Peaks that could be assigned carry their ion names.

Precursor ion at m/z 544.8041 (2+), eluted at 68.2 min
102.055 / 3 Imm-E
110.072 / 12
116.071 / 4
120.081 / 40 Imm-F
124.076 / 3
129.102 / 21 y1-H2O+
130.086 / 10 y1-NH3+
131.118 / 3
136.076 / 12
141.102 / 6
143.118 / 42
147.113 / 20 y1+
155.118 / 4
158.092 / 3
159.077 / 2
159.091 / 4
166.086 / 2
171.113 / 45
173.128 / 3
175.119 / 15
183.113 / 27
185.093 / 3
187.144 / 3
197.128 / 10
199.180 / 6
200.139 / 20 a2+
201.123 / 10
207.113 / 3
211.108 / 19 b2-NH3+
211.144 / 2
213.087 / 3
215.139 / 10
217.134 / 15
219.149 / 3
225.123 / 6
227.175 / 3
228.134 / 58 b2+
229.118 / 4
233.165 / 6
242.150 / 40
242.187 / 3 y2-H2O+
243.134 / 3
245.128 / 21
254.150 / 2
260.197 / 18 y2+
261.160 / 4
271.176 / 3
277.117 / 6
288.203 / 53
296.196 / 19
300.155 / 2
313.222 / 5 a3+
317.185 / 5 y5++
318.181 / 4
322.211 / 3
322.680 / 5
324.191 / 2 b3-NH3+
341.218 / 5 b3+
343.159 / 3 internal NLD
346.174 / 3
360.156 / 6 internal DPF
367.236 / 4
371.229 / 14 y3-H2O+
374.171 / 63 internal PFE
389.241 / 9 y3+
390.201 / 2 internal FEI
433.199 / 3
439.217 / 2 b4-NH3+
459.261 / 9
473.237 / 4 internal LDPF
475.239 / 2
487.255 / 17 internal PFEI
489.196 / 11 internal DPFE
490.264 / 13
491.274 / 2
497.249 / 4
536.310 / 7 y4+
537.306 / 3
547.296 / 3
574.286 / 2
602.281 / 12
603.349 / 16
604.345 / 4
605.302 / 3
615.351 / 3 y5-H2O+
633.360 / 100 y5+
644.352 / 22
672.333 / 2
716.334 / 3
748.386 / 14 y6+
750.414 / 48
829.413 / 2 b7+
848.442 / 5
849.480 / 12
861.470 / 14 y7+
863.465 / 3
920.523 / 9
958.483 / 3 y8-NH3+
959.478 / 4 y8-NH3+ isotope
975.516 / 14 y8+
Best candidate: INLDPFEIK (prob. 99%)
Share of listed intensity explained: 46%
Bonds covered: 8 of 8
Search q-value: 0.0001
Protein match: ABC-type glutathione-S-conjugate transporter (MRP, Q7KTC0)
Organism: Drosophila melanogaster
Residues whose order the peaks leave open: none

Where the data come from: The sample was obtained from Drosophila melanogaster. Peptides were produced with trypsin as the protease. Instrument: Q Exactive (fragmentation by HCD).